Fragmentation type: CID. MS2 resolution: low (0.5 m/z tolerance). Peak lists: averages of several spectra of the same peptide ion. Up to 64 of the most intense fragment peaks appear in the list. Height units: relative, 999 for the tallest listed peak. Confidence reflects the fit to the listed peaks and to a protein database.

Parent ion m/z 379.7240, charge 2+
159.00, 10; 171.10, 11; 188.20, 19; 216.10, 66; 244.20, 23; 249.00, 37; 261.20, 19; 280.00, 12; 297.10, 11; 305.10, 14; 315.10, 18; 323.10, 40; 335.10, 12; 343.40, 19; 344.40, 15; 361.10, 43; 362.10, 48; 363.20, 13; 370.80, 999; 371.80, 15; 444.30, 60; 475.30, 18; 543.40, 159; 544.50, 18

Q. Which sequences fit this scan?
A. NTVTVPK
Probability correct: 98%

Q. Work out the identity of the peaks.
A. precursor-H2O^2 (370.80); y5 (543.40); b2 (216.10); y4 (444.30); y2 (244.20); y5 M+1 (544.50)

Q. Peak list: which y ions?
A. y2, y4 and y5.

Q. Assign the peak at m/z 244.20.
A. It is y2 at m/z 244.20: the last 2 residues (PK), charge 1+.

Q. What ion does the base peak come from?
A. m/z 370.80 = precursor-H2O^2; the whole peptide after loss of water.

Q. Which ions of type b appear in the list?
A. b2.